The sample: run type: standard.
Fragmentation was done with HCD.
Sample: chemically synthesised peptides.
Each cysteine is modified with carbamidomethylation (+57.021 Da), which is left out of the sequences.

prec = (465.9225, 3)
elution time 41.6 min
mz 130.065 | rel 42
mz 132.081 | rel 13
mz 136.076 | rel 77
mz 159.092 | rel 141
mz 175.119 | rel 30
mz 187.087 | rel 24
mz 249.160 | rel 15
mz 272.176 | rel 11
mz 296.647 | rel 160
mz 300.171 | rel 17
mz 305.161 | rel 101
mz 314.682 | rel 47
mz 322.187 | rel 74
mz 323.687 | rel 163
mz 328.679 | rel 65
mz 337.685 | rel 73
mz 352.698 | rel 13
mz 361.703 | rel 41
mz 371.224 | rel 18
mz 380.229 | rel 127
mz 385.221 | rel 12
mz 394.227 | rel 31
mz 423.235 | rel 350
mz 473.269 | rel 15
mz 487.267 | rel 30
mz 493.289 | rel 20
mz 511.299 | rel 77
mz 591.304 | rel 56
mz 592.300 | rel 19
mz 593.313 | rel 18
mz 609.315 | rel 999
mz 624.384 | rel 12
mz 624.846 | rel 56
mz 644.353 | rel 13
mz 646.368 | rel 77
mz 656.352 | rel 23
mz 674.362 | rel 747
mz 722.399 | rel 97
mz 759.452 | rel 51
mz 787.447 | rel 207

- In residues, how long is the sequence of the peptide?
  It contains 11 residues.

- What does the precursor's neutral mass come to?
  1394.746 Da, from (m/z − 1.00728) × 3.

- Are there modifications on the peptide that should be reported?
  No, there is none to report.

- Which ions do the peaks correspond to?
  175.119 y1 +R
322.187 y2 +F
423.235 y3 +T
609.315 y4 +W
305.161 y4++
722.399 y5 +I
361.703 y5++
511.299 b5
674.362 b6 +Y
337.685 b6++
787.447 b7 +I
394.227 b7++
487.267 b8++ +W
591.304 y4-H2O
296.647 y4-NH3++
352.698 y5-H2O++
493.289 b5-H2O
656.352 b6-H2O
328.679 b6-H2O++
385.221 b7-H2O++
646.368 a6
759.452 a7
272.176 int IW-CO
300.171 int IW
136.076 imm(Y)
159.092 imm(W)

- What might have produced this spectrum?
  LRGPSYIWTFR
Confidence: almost certain

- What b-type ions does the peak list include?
  b5, b6, b7 and b8.